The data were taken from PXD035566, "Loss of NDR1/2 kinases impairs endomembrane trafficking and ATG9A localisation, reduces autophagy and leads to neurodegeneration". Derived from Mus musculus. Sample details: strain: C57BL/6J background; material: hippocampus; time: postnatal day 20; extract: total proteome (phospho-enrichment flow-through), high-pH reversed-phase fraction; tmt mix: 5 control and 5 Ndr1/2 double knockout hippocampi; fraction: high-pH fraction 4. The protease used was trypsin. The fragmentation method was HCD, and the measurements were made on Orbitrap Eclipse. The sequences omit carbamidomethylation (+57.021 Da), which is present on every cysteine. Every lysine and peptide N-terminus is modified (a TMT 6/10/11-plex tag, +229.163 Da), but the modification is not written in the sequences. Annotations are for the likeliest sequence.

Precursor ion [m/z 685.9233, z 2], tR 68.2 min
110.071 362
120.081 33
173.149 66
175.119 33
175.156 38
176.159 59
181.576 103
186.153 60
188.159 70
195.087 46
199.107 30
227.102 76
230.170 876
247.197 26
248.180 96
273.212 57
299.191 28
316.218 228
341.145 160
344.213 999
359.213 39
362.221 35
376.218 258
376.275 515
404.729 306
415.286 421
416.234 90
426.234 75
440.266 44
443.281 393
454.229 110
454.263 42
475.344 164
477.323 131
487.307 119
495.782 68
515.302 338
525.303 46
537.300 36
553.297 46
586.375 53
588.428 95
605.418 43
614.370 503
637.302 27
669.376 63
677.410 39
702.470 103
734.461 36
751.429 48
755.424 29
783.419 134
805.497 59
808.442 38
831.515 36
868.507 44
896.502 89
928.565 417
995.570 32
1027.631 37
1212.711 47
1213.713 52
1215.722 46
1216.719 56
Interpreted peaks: y1 +K = 376.275, y2 +V = 475.344, y3 +L = 588.428, y4 +N = 702.470, y5 +E = 831.515, y6 +P = 928.565, y7 +V = 1027.631, b1 +N = 344.213, b2 +V = 443.281, b4 +PE = 669.376, b5 +N = 783.419, b6 +L = 896.502, b7 +V = 995.570, a1 = 316.218, a2 = 415.286, a5 = 755.424, a6 = 868.507, precursor-NH3++ = 677.410, int(PE-CO) = 199.107, int(PE) = 227.102, int(PEN) = 341.145, int(PENL) = 454.229, int(PENLV) = 553.297, cleaved tag = 230.170
Candidate sequences:
- NVPENLVK, probability 0.99
Modifications: only the fixed ones; Chemical formula: C56[13C]8H109N13[15N]2O17; Calculated monoisotopic mass: 1369.8335 Da; Precursor error: -1.1 ppm; Bonds covered: 7 of 7; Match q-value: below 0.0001; Species: Mus musculus